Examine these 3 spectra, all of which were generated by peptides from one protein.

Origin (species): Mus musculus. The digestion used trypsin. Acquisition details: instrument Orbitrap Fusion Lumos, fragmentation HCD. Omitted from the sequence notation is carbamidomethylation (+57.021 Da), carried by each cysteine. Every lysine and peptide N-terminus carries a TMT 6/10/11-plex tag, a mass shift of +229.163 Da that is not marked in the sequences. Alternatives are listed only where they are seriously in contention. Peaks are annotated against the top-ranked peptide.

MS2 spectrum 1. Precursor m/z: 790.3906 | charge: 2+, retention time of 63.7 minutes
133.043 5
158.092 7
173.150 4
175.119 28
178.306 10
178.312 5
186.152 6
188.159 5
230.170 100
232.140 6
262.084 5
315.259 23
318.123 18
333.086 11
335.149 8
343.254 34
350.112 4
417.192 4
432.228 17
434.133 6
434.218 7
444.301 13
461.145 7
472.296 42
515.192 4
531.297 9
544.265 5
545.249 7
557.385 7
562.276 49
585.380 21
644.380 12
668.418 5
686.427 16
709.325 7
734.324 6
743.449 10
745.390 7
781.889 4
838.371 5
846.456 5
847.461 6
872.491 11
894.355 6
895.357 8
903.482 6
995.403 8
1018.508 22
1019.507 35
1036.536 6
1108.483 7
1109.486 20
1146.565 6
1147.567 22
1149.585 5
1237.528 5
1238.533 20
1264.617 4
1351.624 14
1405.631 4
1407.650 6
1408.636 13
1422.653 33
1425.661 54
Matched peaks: 175.119 y1, 335.149 y2, 434.218 y3, 562.276 y4, 734.324 y6, 894.355 y7, 995.403 y8, 1108.483 y9, 1237.528 y10, 343.254 b1, 472.296 b2, 585.380 b3, 686.427 b4, 846.456 b5, 903.482 b6, 1018.508 b7, 1146.565 b8, 158.092 y1-NH3, 318.123 y2-NH3, 417.192 y3-NH3, 544.265 y4-H2O, 545.249 y4-NH3, 668.418 b4-H2O, 315.259 a1, 444.301 a2, 557.385 a3, 262.084 int(TC), 333.086 int(CGD), 434.133 int(TCGD), 461.145 int(CGDQ), 133.043 immonium C(cam), 230.170 cleaved tag
Candidates, best first:
1. LELTCGDQVCR (99%)

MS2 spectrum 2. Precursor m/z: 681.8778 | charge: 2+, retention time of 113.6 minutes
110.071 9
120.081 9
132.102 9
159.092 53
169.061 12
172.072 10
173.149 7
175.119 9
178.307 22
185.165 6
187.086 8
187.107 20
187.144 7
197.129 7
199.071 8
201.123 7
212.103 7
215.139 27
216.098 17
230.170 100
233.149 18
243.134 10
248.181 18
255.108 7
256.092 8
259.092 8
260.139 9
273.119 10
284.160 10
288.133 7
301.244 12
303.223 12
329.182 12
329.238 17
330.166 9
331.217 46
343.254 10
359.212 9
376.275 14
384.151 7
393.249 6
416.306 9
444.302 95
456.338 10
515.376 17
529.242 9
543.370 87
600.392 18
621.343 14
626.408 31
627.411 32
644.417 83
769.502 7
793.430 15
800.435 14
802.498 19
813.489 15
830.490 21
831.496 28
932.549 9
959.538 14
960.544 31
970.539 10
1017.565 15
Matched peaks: 132.102 y1, 233.149 y2, 331.217 b1, 444.302 b2, 543.370 b3, 644.417 b4, 830.490 b5, 959.538 b6, 215.139 y2-H2O, 329.182 y3-H2O, 330.166 y3-NH3, 626.408 b4-H2O, 303.223 a1, 416.306 a2, 515.376 a3, 802.498 a5, 172.072 int(GN), 201.123 int(VT), 216.098 int(NT), 255.108 int(GNT-H2O), 260.139 int(TW-CO), 273.119 int(GNT), 288.133 int(TW), 159.092 immonium W, 230.170 cleaved tag
Candidates, best first:
1. TLVTWEGNTL (99%)

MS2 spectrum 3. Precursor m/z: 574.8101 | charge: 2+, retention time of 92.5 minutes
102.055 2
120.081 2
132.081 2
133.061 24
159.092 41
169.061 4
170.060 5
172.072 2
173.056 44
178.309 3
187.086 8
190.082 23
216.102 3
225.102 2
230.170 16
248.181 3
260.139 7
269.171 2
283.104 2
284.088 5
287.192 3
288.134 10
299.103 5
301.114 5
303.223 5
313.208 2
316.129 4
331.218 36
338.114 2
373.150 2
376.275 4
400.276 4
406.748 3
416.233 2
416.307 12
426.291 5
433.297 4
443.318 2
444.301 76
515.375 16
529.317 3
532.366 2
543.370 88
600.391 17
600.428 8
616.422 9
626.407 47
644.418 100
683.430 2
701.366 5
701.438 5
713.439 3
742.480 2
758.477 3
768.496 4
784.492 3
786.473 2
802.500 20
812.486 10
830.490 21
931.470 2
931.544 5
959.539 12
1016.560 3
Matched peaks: 133.061 y1, 190.082 y2, 331.218 b1, 444.301 b2, 543.370 b3, 644.418 b4, 830.490 b5, 959.539 b6, 1016.560 b7, 172.072 y2-H2O, 173.056 y2-NH3, 301.114 y3-H2O, 426.291 b2-H2O, 626.407 b4-H2O, 812.486 b5-H2O, 303.223 a1, 416.307 a2, 515.375 a3, 616.422 a4, 802.500 a5, 931.544 a6, 260.139 int(TW-CO), 288.134 int(TW), 316.129 int(WE), 373.150 int(WEG), 102.055 immonium E, 159.092 immonium W, 230.170 cleaved tag
Candidates, best first:
1. TLVTWEGN (99%)

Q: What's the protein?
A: Retinol-binding protein 2 (Rbp2, Q08652).

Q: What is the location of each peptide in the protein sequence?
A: TLVTWEGN (85-92), TLVTWEGNTL (85-94), LELTCGDQVCR (118-128).

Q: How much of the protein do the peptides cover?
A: Sequence coverage is 16% (21 of 134 residues).